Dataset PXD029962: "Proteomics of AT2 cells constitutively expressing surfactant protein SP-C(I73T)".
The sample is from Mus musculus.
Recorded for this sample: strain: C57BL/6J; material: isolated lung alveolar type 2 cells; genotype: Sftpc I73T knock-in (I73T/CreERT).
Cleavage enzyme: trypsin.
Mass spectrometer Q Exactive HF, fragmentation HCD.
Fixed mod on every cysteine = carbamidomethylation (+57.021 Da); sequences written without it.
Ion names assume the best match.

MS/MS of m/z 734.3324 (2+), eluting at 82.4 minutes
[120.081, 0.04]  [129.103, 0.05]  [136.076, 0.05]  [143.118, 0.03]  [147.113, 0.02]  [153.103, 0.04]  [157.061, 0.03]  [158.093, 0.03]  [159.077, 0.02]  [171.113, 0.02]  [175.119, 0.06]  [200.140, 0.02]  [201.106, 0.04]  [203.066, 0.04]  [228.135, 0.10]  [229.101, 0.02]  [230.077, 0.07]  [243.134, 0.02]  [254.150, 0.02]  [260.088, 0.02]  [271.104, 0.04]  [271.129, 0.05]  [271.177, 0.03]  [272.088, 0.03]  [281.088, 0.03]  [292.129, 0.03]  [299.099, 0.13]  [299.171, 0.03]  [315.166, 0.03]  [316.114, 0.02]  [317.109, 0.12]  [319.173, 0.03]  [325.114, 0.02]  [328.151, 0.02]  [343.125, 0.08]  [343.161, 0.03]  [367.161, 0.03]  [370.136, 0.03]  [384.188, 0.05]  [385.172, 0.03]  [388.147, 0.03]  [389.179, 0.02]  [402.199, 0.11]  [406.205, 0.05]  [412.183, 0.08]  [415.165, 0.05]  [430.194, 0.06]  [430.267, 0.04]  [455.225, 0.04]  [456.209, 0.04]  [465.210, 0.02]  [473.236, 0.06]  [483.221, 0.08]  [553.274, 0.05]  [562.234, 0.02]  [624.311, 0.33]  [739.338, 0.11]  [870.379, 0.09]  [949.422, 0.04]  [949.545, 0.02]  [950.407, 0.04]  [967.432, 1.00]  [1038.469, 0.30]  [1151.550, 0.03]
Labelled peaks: 120.081 = imm(F); 143.118 = int GL-CO; 158.093 = y1-NH3; 171.113 = int GL; 175.119 = y1; 201.106 = int PM-CO; 203.066 = b2; 228.135 = int GGL; 229.101 = int PM; 230.077 = int DGG; 260.088 = b3; 292.129 = int FSG; 299.099 = b4-H2O; 299.171 = int GGLA; 317.109 = b4; 319.173 = y3; 343.161 = int DGGL; 389.179 = y4-NH3; 402.199 = a5; 406.205 = y4; 412.183 = b5-H2O; 415.165 = int APMD; 430.194 = b5; 483.221 = b6-H2O; 553.274 = y5; 562.234 = int PMDAF; 624.311 = y6; 739.338 = y7; 870.379 = y8; 949.422 = y9-H2O; 950.407 = y9-NH3; 967.432 = y9; 1038.469 = y10; 1151.550 = y11
Matches:
1. SDGGLAPMDAFSGSR, probability 0.99
Formula: C60H94N18O23S
Bond coverage: 12 of 14
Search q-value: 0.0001
Taxon: Mus musculus
Observed mass: 1466.650 Da